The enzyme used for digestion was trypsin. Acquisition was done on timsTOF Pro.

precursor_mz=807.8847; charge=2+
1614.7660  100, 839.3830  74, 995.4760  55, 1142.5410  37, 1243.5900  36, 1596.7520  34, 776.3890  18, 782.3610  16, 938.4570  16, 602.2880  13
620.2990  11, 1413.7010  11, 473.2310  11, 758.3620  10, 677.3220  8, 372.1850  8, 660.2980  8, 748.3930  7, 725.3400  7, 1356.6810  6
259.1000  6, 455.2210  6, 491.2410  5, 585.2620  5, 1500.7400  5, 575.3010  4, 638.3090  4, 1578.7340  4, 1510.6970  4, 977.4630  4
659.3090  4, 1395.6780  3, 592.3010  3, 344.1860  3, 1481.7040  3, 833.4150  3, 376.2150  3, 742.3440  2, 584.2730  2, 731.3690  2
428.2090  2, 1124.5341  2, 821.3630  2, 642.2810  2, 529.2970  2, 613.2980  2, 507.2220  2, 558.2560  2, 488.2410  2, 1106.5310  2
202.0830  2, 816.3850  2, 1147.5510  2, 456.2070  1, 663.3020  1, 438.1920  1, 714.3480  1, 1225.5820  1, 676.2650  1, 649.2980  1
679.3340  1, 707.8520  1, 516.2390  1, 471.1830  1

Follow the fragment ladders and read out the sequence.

At charge 2+, a precursor m/z of 807.8847 gives a neutral mass of 1613.755 Da.

The y ladder begins at 19.018 (water plus a proton) and is read from the C-terminus:
y? 376.2150: +357.1972 = a gap (residues unknown)
y? 491.2410: +115.0260 = D
y? 638.3090: +147.0680 = F
y? 725.3400: +87.0310 = S
y? 782.3610: +57.0210 = G
y? 839.3830: +57.0220 = G
y? 938.4570: +99.0740 = V
y? 995.4760: +57.0190 = G
y? 1142.5410: +147.0650 = F
y? 1243.5900: +101.0490 = T
y? 1356.6810: +113.0910 = L/I
y? 1413.7010: +57.0200 = G
y? 1500.7400: +87.0390 = S
Beyond the last y ion, up to the whole peptide (MH+): 114.02 = N

The b series is read from the N-terminus and starts from a proton (1.007):
b2 202.0830: +201.0757 = maybe N + S; order not shown
b3 259.1000: +57.0170 = G
b4 372.1850: +113.0850 = L/I
b5 473.2310: +101.0460 = T
b6 620.2990: +147.0680 = F
b7 677.3220: +57.0230 = G
b8 776.3890: +99.0670 = V
b9 833.4150: +57.0260 = G
b11 977.4630: +144.0480 = maybe G + S; order not shown
b12 1124.5341: +147.0711 = F

Together the steps give NSGLTFGVGGSFD(357.1972 Da), with each open stretch written as its mass. L is written for L/I.

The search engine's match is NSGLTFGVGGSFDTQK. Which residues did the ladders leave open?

- TQK: calculated 357.201, observed 357.1972
Total: 1613.769 Da calculated, 1613.755 Da from the precursor.

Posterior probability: 0.99
Labelled peaks: 1614.7660 -> p, 839.3830 -> y8, 995.4760 -> y10, 1142.5410 -> y11, 1243.5900 -> y12, 776.3890 -> b8, 782.3610 -> y7, 938.4570 -> y9, 602.2880 -> b6-H2O, 620.2990 -> b6, 1413.7010 -> y14, 473.2310 -> b5, 677.3220 -> b7, 372.1850 -> b4, 660.2980 -> b7-NH3, 748.3930 -> a8, 725.3400 -> y6, 1356.6810 -> y13, 259.1000 -> b3, 455.2210 -> b5-H2O, 491.2410 -> y4, 1500.7400 -> y15, 638.3090 -> y5, 977.4630 -> b11, 659.3090 -> b7-H2O, 1395.6780 -> y14-H2O, 592.3010 -> a6, 833.4150 -> b9, 376.2150 -> y3, 742.3440 -> y15-NH3^2, 1124.5341 -> b12, 821.3630 -> y8-H2O, 613.2980 -> y12-H2O^2, 1106.5310 -> b12-H2O, 202.0830 -> b2, 816.3850 -> b9-NH3, 456.2070 -> b5-NH3, 1225.5820 -> y12-H2O